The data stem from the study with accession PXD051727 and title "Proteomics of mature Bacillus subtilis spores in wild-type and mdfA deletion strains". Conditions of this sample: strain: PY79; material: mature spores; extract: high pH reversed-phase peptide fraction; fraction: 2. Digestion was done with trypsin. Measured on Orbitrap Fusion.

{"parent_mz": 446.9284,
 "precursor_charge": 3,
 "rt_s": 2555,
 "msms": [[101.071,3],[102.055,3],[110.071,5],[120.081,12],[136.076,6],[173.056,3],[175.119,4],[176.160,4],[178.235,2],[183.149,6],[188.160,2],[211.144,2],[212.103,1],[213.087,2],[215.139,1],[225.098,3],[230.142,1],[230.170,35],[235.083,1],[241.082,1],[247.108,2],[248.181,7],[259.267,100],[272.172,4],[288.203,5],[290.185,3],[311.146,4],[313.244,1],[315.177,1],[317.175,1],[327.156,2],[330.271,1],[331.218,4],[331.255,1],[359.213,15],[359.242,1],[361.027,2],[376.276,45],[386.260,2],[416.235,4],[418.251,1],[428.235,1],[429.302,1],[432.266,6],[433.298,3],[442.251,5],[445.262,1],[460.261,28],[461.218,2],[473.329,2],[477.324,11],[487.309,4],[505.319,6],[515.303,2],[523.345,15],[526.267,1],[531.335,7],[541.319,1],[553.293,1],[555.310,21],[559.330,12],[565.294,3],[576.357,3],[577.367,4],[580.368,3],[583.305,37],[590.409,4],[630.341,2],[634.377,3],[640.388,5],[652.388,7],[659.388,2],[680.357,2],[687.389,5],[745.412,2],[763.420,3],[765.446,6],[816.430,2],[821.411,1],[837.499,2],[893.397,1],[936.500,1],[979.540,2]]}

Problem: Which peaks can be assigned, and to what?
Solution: y1+ +K(+229.16) = 376.276 | y2+ +F = 523.345 | y3+ +E = 652.388 | b1+ +(+229.16)-E = 359.213 | b2+ +T = 460.261 | b3+ +V = 559.330 | b4+ +Q = 687.389 | b5+ +E = 816.430 | y3-H2O+ = 634.377 | y4-NH3+ = 763.420 | b2-H2O+ = 442.251 | b3-H2O+ = 541.319 | a1+ = 331.218 | a2+ = 432.266 | a3+ = 531.335 | imm Q = 101.071 | imm E = 102.055 | imm F = 120.081 | whole tag = 230.170

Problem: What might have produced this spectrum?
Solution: (+229.16)-ETVQEFK(+229.16), firm, 99%